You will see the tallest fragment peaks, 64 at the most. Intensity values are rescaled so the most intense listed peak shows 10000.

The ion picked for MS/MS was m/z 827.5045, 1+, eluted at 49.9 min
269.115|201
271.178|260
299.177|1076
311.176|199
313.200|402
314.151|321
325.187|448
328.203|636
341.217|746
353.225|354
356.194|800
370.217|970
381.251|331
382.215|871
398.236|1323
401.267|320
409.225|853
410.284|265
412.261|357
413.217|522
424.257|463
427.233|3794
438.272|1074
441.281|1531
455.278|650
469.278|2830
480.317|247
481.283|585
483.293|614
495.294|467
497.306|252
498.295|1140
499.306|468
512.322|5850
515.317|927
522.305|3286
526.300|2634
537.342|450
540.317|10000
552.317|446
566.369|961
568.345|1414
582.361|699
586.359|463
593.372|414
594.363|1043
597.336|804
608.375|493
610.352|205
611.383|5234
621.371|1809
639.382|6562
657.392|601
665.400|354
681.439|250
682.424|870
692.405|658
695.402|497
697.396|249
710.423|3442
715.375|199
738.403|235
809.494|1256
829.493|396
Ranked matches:
* GLAAGGIVAV (confident)
PTMs: none
Calculated mass: 826.4913 Da
Precursor error: +7.2 ppm
Cleavages seen: 8 of 9
From protein: Myocardin-related transcription factor B (MRTFB, Q9ULH7)
Taxon: Homo sapiens
Residues the ladder does not order: G1-L2
Interpreted peaks:
* 299.18 = internal AGGI
* 341.22 = internal GIVA
* 370.22 = b5
* 401.27 = y4
* 409.23 = b6-H2O
* 427.23 = b6
* 512.32 = a7
* 515.32 = y6
* 522.31 = b7-H2O
* 540.32 = b7
* 586.36 = y7
* 611.38 = a8
* 621.37 = b8-H2O
* 639.38 = b8
* 657.39 = y8
* 682.42 = a9
* 692.41 = b9-H2O
* 710.42 = b9
* 809.49 = parent-H2O

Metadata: The biological material was derived from Homo sapiens. Sample details: material: pancreatic islets; clinical group: non-diabetic donor; treatment: none (untreated); extract: HLA class I-bound peptides (W6/32 immunoprecipitation). Was there a digestion step? No, the peptides were measured without protease treatment. Recorded on timsTOF SCP.